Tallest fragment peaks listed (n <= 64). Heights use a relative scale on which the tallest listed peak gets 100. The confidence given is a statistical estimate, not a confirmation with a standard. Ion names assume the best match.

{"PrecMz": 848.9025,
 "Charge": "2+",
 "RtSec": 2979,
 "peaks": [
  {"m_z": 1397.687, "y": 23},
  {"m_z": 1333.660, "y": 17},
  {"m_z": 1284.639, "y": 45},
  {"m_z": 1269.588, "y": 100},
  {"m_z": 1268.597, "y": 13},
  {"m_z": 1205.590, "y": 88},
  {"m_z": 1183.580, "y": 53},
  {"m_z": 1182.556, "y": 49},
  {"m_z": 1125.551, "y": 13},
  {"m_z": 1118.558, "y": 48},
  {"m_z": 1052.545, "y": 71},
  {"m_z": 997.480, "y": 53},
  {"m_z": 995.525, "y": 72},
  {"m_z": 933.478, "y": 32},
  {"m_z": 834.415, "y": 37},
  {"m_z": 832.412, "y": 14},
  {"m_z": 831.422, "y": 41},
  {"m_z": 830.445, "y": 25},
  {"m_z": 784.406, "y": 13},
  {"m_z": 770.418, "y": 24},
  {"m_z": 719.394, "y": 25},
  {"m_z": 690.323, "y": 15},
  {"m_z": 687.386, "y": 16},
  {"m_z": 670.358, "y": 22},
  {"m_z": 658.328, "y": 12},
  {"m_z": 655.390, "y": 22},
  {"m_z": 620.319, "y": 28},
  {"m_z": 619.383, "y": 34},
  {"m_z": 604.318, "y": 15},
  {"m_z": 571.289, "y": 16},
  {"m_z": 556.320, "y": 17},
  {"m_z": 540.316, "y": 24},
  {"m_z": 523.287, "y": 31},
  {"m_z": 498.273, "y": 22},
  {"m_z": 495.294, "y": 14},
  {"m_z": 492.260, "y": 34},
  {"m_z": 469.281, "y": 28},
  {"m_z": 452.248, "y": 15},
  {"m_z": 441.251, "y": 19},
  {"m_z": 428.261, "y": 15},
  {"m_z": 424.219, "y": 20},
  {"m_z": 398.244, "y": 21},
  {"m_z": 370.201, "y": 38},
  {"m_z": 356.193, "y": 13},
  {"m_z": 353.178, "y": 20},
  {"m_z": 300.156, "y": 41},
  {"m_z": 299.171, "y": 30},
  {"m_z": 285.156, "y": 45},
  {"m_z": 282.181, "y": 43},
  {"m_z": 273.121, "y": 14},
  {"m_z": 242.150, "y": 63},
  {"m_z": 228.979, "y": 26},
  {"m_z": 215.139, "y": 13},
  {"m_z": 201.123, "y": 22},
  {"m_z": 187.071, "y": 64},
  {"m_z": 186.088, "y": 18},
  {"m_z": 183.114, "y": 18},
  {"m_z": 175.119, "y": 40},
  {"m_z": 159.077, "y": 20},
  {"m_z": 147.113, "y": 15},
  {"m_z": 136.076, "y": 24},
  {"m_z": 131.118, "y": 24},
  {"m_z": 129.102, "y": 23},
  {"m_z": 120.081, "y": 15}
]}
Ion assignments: {"y1 +R": 175.12, "y4 +GLM[Oxidation]": 492.26, "y5 +Q": 620.32, "y6 +V": 719.39, "y7 +D": 834.42, "y8 +Y": 997.48, "y10 +GQ": 1182.56, "y11 +S": 1269.59, "b2 +GE": 187.07, "b3 +L": 300.16, "y4-64": 428.26, "y5-64": 556.32, "y6-64": 655.39, "y7-64": 770.42, "y8-64": 933.48, "y10-64": 1118.56, "y11-64": 1205.59, "y12-64": 1333.66, "y12-18(2+)": 690.32, "a2": 159.08, "QSG internal": 273.12, "VQG internal": 285.16, "QGL internal": 299.17, "Imm-Y": 136.08}
First choice: GELQSGQYDVQGLM[Oxidation]R
Certainty: 99%
Modifications: oxidation on M14; Molecular formula: C70H113N21O26S; Calculated monoisotopic mass: 1695.7886 Da; Precursor error: +1.1 ppm; Matched intensity: 46%; Cleavages seen: 10 of 14; Order not fixed by the main ion series: G1-E2, G6-Q7, G12-M14

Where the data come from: Recorded for this sample: organism: Metallosphaera javensis; material: whole cells; treatment: none (host monoculture). Enzyme: trypsin. Recorded with HCD fragmentation (instrument: Orbitrap Exploris 480).